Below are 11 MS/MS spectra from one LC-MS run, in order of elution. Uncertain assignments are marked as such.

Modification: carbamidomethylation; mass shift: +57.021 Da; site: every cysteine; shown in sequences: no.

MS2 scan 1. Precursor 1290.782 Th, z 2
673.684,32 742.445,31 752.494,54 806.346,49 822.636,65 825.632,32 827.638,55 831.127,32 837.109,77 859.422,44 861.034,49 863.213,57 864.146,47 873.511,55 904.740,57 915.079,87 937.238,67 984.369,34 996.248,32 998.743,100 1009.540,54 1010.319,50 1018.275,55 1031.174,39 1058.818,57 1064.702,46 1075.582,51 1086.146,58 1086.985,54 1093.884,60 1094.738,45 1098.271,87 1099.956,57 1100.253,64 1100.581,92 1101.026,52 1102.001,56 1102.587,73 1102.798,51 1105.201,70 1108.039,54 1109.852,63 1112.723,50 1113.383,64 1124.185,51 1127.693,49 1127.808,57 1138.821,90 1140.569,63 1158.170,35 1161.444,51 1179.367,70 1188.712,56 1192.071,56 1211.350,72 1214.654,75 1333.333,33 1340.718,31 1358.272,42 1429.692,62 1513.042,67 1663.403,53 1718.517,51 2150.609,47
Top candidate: none found

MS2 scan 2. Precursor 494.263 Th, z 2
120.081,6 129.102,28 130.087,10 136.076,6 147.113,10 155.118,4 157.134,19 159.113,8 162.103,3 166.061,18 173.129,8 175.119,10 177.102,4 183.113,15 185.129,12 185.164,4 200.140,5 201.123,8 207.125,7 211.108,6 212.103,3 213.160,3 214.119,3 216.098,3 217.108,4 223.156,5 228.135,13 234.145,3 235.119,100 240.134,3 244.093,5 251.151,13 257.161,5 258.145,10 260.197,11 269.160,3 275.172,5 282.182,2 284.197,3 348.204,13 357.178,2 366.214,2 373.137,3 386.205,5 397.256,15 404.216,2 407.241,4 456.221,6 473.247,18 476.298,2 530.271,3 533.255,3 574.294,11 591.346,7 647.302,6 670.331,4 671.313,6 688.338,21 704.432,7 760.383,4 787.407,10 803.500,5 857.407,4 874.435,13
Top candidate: LNLNEEQK, 0.90
Intensity explained: 23%
Protein's organism: Treponema denticola
Fragment ions: 129.102 -> y1-H2O | 228.135 -> b2 | 874.435 -> y7 | 147.113 -> y1 | 258.145 -> y2-NH3 | 130.087 -> y1-NH3 | 211.108 -> b2-NH3 | 647.302 -> y5 | 200.140 -> a2 | 275.172 -> y2 | 257.161 -> y2-H2O | 386.205 -> y3-H2O | 760.383 -> y6 | 857.407 -> y7-NH3 | 533.255 -> y4 | 404.216 -> y3
Another precursor seems to contribute: AIVLGTGTKK [z=2] - 185.129 -> b2 | 284.197 -> b3 | 591.346 -> y6 | 704.432 -> y7 | 803.500 -> y8

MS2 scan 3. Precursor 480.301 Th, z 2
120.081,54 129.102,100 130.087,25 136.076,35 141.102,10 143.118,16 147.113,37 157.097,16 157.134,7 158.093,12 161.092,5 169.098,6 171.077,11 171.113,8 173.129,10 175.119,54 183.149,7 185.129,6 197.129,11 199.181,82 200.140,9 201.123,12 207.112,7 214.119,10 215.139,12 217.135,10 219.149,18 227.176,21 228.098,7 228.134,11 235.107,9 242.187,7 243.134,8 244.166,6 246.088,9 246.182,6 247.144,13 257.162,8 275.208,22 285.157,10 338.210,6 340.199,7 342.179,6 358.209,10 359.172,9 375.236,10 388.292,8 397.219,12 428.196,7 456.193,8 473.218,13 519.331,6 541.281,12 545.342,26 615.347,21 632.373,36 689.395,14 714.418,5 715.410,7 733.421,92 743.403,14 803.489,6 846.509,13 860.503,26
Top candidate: LLTSGLTVR, 0.95
Intensity explained: 36%
Protein's organism: Treponema denticola
Fragment ions: 733.421 -> y7 | 199.181 -> a2 | 175.119 -> y1 | 632.373 -> y6 | 545.342 -> y5 | 615.347 -> y6-NH3 | 227.176 -> b2 | 846.509 -> y8 | 158.093 -> y1-NH3 | 375.236 -> y3 | 358.209 -> y3-NH3 | 257.162 -> y2-NH3 | 715.410 -> y7-H2O

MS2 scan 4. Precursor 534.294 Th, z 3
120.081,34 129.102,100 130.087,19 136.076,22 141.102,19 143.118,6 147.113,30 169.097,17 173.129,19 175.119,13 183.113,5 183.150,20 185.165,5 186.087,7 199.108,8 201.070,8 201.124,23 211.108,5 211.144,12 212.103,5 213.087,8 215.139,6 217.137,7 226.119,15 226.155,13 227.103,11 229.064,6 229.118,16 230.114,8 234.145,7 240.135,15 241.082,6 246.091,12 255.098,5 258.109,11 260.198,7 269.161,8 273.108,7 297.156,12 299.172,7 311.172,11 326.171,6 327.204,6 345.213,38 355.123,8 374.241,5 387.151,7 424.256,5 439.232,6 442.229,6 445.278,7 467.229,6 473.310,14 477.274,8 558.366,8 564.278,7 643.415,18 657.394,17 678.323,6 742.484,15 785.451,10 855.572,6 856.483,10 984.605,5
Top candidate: no reliable match

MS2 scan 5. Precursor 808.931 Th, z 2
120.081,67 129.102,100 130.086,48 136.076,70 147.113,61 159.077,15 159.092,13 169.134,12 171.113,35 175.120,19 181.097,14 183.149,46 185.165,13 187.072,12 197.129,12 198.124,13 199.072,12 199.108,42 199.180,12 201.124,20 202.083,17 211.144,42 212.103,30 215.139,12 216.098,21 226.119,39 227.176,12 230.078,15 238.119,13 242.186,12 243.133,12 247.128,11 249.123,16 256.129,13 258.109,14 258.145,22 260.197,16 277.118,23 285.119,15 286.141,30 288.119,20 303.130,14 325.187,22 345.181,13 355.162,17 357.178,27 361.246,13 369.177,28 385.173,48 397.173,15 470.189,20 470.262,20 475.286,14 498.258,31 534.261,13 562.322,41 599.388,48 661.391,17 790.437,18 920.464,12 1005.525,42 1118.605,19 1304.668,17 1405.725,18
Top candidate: no peptide assigned
Part of the spectrum fits: LPTGELSQEVSNTIK [z=2] - 147.113 -> y1 | 211.144 -> b2 | 260.197 -> y2 | 361.246 -> y3 | 475.286 -> y4 | 498.258 -> b5 | 562.322 -> y5 | 661.391 -> y6 | 1005.525 -> y9 | 1118.605 -> y10 | 1304.668 -> y12 | 1405.725 -> y13

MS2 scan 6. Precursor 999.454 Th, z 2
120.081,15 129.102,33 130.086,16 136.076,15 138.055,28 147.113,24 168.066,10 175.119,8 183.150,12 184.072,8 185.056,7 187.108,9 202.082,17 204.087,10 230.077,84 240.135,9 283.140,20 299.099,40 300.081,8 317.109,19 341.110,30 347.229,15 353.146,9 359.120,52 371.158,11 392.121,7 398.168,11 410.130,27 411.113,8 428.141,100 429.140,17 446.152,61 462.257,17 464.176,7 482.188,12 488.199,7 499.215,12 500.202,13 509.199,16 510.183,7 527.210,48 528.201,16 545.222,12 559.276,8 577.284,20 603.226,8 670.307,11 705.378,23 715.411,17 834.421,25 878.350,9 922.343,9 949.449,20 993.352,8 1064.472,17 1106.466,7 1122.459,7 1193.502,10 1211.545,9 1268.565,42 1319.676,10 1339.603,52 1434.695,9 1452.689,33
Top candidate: unassigned

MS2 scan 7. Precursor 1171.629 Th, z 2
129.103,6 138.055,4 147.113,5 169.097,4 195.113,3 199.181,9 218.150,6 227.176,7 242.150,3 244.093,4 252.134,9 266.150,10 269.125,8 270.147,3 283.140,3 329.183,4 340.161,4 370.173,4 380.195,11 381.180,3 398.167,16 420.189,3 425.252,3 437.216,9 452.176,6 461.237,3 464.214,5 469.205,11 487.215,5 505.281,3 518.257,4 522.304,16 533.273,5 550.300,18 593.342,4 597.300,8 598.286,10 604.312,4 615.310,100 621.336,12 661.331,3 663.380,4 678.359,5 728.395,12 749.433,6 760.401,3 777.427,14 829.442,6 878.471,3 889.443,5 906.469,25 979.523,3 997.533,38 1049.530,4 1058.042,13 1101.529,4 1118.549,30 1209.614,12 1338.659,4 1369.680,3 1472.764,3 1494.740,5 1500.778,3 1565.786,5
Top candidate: no confident match

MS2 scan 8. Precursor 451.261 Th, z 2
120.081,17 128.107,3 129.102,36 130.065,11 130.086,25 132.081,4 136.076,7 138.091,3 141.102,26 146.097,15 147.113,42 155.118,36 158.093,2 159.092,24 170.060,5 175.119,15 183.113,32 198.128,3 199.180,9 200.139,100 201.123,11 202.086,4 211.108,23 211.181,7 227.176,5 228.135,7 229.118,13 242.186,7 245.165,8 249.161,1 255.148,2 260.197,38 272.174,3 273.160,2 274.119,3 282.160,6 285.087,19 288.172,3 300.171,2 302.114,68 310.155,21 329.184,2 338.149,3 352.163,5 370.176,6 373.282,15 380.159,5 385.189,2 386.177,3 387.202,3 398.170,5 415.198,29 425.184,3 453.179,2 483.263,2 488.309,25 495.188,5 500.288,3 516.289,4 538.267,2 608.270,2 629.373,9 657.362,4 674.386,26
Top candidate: NIWDILK, 0.90
Intensity explained: 48%
Protein's organism: Treponema denticola
Fragment ions: 200.139 -> a2 | 147.113 -> y1 | 260.197 -> y2 | 129.102 -> y1-H2O | 415.198 -> IWD internal | 674.386 -> y5 | 488.309 -> y4 | 130.086 -> y1-NH3 | 159.092 -> W immonium | 211.108 -> b2-NH3 | 373.282 -> y3 | 228.135 -> b2 | 242.186 -> y2-H2O | 657.362 -> y5-NH3 | 329.184 -> y5-NH3(2+)

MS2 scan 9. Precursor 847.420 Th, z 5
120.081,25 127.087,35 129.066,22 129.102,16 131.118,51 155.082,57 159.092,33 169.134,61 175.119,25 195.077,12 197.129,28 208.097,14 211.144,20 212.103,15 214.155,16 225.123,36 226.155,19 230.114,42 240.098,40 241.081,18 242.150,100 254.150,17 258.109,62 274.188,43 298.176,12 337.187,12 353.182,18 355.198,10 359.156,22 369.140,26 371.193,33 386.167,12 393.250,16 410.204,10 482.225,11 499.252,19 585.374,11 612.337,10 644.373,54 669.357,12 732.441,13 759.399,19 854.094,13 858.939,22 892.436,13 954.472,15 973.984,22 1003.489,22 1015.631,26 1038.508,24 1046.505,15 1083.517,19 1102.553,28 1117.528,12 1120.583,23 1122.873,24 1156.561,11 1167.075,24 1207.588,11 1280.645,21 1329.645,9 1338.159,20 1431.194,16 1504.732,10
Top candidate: no confident match

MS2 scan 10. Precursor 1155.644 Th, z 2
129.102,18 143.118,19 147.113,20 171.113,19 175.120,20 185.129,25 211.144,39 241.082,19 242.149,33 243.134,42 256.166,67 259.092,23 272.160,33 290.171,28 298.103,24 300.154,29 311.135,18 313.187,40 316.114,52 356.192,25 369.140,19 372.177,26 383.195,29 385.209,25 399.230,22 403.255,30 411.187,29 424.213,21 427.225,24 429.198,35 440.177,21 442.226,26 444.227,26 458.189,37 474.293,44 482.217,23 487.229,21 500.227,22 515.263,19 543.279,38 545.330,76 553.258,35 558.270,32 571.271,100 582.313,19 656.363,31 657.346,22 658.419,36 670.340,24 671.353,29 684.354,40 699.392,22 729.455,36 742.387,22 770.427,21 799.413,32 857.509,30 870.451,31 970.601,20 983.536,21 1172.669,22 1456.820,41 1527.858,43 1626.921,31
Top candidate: no peptide assigned

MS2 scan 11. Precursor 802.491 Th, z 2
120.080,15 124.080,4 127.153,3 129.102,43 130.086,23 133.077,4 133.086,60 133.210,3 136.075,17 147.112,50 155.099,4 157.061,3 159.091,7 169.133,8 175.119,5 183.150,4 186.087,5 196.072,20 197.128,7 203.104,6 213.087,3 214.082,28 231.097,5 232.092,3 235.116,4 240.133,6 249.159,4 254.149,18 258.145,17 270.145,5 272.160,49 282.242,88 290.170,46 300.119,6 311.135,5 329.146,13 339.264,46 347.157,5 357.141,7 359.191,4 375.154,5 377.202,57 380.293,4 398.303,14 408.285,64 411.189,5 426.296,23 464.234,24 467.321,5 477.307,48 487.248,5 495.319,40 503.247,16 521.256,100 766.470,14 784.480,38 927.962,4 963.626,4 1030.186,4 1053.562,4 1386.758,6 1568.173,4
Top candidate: unidentified

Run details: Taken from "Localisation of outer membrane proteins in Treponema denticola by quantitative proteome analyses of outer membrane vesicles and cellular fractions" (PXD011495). Species of origin: Treponema denticola ATCC 35405. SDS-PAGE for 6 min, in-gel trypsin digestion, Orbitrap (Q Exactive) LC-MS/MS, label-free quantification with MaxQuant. Experimental condition: strain: ATCC 35405. The proteins had been digested by trypsin. The fragmentation method was HCD, and the measurements were made on Q Exactive.